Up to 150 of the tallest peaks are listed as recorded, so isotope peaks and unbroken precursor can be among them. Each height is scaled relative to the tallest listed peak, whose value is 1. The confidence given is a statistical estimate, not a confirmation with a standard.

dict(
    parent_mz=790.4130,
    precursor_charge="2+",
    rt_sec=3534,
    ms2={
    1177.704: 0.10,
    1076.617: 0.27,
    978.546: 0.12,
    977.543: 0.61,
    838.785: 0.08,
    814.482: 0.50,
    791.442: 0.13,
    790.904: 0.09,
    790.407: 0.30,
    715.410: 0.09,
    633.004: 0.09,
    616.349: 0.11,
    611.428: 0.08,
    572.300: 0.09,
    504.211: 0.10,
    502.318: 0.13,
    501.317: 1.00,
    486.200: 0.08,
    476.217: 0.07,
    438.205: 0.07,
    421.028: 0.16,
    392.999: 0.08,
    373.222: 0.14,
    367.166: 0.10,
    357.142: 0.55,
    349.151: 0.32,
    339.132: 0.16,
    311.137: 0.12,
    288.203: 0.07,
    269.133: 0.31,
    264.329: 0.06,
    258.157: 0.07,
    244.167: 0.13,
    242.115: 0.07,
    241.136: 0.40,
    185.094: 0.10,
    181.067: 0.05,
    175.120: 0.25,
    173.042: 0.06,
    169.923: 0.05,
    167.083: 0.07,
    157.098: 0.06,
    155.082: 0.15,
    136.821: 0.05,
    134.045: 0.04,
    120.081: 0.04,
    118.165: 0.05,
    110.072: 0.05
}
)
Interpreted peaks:
244.17 y2
501.32 y4
616.35 y5
715.41 y6
814.48 y7
977.54 y8
1076.62 y9
155.08 b2
242.12 b3
357.14 b4
504.21 b5
339.13 b4-H2O
486.20 b5-H2O
476.22 a5
790.41 p²⁺
258.16 int(TR)
120.08 F immonium
502.32 y4 isotope
790.90 p²⁺ isotope
978.55 y8 isotope
Proposed sequence: PGSDFVYVVDTRPK
Estimated confidence: secure, 99%
Alternatives: none in contention
Monoisotopic mass: 1578.8042 Da
Error: +4.6 ppm
Intensity explained: 59%
Bonds covered: 10 of 13
From protein: Phosphatidylinositol-3-phosphate phosphatase MTMR7 (MTMR7, Q9Y216)
Protein's organism: Homo sapiens
Neutral mass: 1578.811 Da
Order taken from the database: P1-G2, T11-R12, P13-K14

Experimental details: The origin of the sample is Homo sapiens. For these spectra the fragmentation method was HCD.